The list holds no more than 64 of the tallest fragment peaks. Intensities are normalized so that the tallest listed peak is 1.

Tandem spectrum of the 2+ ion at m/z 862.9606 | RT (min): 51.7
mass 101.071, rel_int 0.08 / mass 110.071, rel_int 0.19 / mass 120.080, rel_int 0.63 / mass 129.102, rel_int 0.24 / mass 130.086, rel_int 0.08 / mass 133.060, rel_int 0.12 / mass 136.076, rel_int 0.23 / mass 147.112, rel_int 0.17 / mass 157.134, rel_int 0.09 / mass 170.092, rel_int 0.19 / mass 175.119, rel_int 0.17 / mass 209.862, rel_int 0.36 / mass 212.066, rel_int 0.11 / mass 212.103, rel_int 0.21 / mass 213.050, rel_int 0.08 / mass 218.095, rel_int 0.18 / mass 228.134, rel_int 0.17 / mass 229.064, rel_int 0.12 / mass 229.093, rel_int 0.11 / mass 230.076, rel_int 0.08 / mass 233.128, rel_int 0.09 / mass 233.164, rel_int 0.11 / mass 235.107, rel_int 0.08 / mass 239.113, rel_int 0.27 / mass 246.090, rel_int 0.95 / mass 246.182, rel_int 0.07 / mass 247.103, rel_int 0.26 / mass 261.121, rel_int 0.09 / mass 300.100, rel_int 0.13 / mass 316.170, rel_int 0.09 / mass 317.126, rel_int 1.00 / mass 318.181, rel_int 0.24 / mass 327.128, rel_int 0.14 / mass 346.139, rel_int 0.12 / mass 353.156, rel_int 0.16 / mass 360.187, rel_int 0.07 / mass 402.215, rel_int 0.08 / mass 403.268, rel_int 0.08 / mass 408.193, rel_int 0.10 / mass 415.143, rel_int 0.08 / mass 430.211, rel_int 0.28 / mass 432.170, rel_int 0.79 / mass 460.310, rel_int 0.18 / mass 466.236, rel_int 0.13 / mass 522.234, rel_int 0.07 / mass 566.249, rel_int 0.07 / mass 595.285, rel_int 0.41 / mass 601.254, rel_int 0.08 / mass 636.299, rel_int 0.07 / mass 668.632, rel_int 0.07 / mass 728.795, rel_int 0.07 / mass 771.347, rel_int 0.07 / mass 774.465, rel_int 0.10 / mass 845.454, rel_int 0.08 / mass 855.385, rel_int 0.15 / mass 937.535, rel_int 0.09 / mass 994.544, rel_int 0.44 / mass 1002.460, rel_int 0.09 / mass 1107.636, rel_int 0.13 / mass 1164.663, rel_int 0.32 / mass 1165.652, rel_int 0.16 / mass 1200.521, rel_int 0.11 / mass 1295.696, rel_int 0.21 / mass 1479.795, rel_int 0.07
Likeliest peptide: NMALMGLGYQSVTLVK (confidence 99%)
Formula: C76H129N19O22S2; Calculated monoisotopic mass: 1723.9001 Da; Backbone bonds with an ion: 11 of 15; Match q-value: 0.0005; Measured neutral mass: 1723.907 Da; Order not shown by the fragments: N1-M2, Q10-V12, T13-L14
What each peak is: 101.071 [immonium Q]; 129.102 [y1-H2O]; 130.086 [y1-NH3]; 136.076 [immonium Y]; 147.112 [y1]; 218.095 [a2]; 228.134 [int(GLG)]; 229.064 [b2-NH3]; 246.090 [b2]; 246.182 [y2]; 300.100 [b3-NH3]; 316.170 [int(MAL)]; 317.126 [b3]; 402.215 [a4]; 430.211 [b4]; 460.310 [y4]; 601.254 [b6-NH3]; 771.347 [b8-NH3]; 774.465 [y7]; 937.535 [y8]; 994.544 [y9]; 1107.636 [y10]; 1164.663 [y11]; 1295.696 [y12]; 1479.795 [y14]

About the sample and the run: Enzyme: trypsin. Instrument for these spectra: Q Exactive HF-X.